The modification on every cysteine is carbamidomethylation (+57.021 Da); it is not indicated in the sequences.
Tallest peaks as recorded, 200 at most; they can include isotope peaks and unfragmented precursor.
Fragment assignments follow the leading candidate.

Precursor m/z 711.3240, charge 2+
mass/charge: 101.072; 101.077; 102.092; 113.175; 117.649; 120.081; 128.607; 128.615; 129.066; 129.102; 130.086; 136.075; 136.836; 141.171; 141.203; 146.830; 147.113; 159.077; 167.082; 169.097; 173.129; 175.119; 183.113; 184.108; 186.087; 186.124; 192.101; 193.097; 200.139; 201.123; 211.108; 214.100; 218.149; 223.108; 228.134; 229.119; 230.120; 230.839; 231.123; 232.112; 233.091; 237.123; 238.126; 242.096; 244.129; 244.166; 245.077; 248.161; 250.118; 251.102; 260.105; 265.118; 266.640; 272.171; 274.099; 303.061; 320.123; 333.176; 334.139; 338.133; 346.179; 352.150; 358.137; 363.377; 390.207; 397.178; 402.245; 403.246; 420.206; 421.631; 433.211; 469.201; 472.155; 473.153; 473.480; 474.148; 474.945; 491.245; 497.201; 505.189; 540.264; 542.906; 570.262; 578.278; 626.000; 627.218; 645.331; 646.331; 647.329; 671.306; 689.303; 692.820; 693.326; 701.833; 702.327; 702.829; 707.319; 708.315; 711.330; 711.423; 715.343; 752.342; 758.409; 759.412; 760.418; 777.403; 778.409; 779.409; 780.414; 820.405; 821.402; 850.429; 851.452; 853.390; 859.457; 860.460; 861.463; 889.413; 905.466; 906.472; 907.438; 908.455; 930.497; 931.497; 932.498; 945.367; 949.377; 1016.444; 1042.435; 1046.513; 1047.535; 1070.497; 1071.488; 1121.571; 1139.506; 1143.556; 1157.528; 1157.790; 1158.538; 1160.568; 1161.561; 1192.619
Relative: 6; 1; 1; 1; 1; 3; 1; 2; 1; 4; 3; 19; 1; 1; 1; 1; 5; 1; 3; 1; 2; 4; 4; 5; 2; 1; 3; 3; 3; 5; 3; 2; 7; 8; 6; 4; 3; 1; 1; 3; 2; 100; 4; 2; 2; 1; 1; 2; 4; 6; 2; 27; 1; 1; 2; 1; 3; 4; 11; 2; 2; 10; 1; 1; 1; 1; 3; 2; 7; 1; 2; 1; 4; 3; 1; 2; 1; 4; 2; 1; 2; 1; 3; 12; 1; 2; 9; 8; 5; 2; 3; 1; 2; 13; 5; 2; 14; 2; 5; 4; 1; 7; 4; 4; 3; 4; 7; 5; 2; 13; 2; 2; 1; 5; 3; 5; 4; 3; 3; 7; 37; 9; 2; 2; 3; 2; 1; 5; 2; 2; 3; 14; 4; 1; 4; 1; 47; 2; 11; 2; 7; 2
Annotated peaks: y1 = 147.11; y2 = 218.15; y3 = 333.18; y4 = 420.21; y5 = 491.25; y6 = 578.28; y7 = 707.32; y8 = 820.41; y9 = 907.44; y10 = 1070.50; y11 = 1157.53; b2 = 265.12; b3 = 352.15; y1-H2O = 129.10; y1-NH3 = 130.09; y2-H2O = 200.14; y2-NH3 = 201.12; y7-H2O = 689.30; y11-H2O^2 = 570.26; b3-H2O = 334.14; b4-H2O = 497.20; a2 = 237.12; internal SA = 159.08; internal YS-CO = 223.11; internal YS-H2O = 233.09; internal YS = 251.10; internal SYS-H2O = 320.12; internal SYS = 338.13; Y immonium = 136.08; a2+i = 238.13; y8+i = 821.40; y11+i = 1158.54
Assignment: TYSYSLESASDAK, 99%
Molecular formula: C61H92N14O25
Theoretical neutral mass: 1420.6358 Da
Bonds covered: 11 of 12
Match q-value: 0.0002
Species: Marchantia polymorpha
Measured neutral mass: 1420.633 Da
Order taken from the database: T1-Y2

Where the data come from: Sample origin: Marchantia polymorpha. Proteins were digested with trypsin. Spectra were acquired by HCD fragmentation; the instrument was Q Exactive Plus.